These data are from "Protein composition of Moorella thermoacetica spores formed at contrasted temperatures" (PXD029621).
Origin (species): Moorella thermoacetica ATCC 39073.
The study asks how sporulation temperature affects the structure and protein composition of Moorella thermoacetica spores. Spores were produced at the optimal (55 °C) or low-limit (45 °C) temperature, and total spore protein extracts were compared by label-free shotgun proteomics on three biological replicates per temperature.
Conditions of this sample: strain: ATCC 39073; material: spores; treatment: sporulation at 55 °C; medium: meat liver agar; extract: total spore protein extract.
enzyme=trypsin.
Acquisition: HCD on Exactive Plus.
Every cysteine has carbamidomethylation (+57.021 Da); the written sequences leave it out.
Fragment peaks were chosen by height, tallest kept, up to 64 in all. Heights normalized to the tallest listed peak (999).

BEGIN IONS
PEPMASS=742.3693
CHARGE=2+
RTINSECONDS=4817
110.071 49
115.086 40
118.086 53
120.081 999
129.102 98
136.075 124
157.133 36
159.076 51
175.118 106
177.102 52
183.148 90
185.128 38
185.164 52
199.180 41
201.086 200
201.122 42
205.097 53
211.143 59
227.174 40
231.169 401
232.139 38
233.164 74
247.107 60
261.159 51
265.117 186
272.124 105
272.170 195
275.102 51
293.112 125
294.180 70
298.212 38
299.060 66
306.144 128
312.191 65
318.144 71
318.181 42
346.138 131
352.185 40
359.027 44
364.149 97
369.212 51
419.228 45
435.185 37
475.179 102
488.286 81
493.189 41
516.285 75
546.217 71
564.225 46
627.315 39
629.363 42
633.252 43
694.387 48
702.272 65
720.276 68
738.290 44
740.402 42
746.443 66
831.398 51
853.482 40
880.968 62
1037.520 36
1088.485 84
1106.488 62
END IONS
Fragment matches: {"y1 +V": 118.09, "y2 +L": 231.17, "y7": 746.44, "b2 +EY": 293.11, "b3 +A": 364.15, "b4 +E": 493.19, "b5 +A": 564.23, "b7 +SS": 738.29, "b11": 1106.49, "b2-H2O": 275.10, "b3-H2O": 346.14, "b4-H2O": 475.18, "b5-H2O": 546.22, "b6-H2O": 633.25, "b7-H2O": 720.28, "b11-H2O": 1088.49, "a2": 265.12, "int AS": 159.08, "int GF-CO": 177.10, "int PL-CO": 183.15, "int AE": 201.09, "int GF": 205.10, "int PL": 211.14, "int FL-CO": 233.16, "int FL": 261.16, "int AEA": 272.12, "int PLT-H2O": 294.18, "int TGF": 306.14, "int PLT": 312.19, "int GFL": 318.18, "int PLTG": 369.21, "int LTGF": 419.23, "int YAEA": 435.19, "int PLTGFL": 629.36, "immonium F": 120.08, "immonium Y": 136.08}
Matches:
#1 EYAEASSPLTGFLV	99%
Calculated mass: 1482.7242 Da | Mass error: -0.1 ppm | Cleavages seen: 8 of 13 | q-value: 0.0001 | Taxon: Moorella thermoacetica | Neutral mass: 1482.724 Da | Stretches of unproven order: E1-Y2, P8-G11